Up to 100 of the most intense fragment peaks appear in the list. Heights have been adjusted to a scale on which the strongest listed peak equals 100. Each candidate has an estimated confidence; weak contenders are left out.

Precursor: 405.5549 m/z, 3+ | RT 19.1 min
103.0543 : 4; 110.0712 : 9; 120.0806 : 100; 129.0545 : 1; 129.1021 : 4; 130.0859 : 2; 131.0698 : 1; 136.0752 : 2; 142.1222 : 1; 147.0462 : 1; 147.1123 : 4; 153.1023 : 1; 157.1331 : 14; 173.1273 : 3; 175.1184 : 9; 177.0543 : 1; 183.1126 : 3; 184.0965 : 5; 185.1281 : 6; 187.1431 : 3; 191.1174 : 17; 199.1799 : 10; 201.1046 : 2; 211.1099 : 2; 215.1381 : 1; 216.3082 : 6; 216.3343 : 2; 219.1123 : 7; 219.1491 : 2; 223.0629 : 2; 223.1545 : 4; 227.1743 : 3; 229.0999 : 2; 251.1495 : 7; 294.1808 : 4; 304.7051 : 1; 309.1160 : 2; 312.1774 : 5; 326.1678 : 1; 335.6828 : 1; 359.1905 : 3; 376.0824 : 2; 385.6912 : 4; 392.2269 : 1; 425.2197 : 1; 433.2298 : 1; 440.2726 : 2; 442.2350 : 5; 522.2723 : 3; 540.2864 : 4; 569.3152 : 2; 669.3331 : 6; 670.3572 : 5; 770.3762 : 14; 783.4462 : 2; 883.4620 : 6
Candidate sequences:
  FAILTEK[Succinyl]HR | firm, 99%
PTMs: succinylation on K7; Precursor mass error: -2.2 ppm; Share of listed intensity explained: 72%; Protein: Electron transfer flavoprotein-ubiquinone oxidoreductase, mitochondrial (Etfdh, Q921G7); Position in protein: 146-154; Taxon: Mus musculus; Precursor neutral mass: 1213.643 Da; Residues the ladder does not order: F1-A2
Peaks accounted for: H immonium = 110.0712; F immonium = 120.0806; AI-CO internal = 157.1331; y1+ = 175.1184; AI internal = 185.1281; LT-CO internal = 187.1431; a2+ = 191.1174; IL-CO internal = 199.1799; b2-H2O+ = 201.1046; LT internal = 215.1381; b2+ = 219.1123; IL internal = 227.1743; y2+ = 312.1774; y4-H2O++ = 326.1678; y5++ = 385.6912; y6-H2O++ = 433.2298; y6++ = 442.2350; y3+ = 540.2864; y4+ = 669.3331; y5+ = 770.3762; y6+ = 883.4620

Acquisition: Sample: Mus musculus. The study asks how lysine succinylation of brain proteins changes after intracerebral hemorrhage in mice. Hemorrhage was induced by collagenase injection into the left striatum, with saline-injected sham controls. Brain tissue was taken 3 days later for label-free quantitative succinylproteomics, with three biological replicates per group. Experimental condition: strain: C57BL/6; material: brain tissue; treatment: sham (saline injection); time: 3 days after surgery; extract: succinyllysine-enriched peptides. Protein digestion was performed with trypsin. Note that the data were acquired on Q Exactive HF with HCD fragmentation.